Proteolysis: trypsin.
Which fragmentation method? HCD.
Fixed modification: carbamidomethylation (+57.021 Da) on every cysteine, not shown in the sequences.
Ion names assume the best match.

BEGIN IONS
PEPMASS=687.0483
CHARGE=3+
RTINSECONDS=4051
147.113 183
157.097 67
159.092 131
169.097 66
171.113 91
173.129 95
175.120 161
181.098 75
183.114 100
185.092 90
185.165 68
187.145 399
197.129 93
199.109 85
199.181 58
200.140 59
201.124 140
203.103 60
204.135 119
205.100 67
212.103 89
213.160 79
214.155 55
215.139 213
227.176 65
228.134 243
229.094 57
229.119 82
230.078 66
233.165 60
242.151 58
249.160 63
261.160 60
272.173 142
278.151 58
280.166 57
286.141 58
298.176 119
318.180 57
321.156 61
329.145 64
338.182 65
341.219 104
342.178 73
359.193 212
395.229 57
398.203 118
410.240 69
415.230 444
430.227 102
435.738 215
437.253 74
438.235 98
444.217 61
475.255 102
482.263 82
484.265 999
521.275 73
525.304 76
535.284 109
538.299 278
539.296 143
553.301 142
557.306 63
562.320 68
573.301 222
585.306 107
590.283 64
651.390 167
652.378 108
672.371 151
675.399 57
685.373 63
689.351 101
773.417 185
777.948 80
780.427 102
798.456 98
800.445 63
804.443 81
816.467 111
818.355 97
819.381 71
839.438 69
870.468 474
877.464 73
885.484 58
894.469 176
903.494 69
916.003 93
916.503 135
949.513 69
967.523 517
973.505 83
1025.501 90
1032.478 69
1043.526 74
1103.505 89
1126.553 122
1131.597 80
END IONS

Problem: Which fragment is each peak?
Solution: 147.113 y(1), 204.135 y(2), 318.180 y(3), 415.230 y(4), 573.301 y(6), 672.371 y(7), 773.417 y(8), 870.468 y(9), 435.738 y(9)(2+), 967.523 y(10), 484.265 y(10)(2+), 215.139 b(2), 816.467 b(8), 398.203 y(4)-NH3, 278.151 y(6)-H2O(2+), 949.513 y(10)-H2O, 475.255 y(10)-H2O(2+), 197.129 b(2)-H2O, 482.263 b(5)-NH3, 538.299 b(6)-H2O, 651.390 b(7)-H2O, 798.456 b(8)-H2O, 187.145 a(2), 169.097 int AP, 171.113 int GI, 173.129 int TV-CO, 181.098 int PT-H2O, 183.114 int TV-H2O, 199.109 int PT, 199.181 int IL-CO, 200.140 int LN-CO, 201.124 int TV, 212.103 int PN, 227.176 int IL, 228.134 int LN, 229.094 int NGG, 233.165 int IF-CO, 261.160 int IF, 280.166 int PTV-H2O, 298.176 int PTV, 341.219 int ILN, 342.178 int LNGG, 359.193 int TVSA, 395.229 int PPTV, 521.275 int FLYP, 553.301 int PPTVSA

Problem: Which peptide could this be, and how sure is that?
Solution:
1. TILNGGIFLYPPTVSAPNGK [0.99]

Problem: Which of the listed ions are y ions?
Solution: y1, y2, y3, y4, y6, y7, y8, y9 and y10.

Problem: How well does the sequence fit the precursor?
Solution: By calculation the m/z is 687.0456, which means an error of +3.9 ppm.

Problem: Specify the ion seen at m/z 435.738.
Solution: Peak at m/z 435.738, assigned y(9)(2+): the last 9 residues (PTVSAPNGK), charge 2+.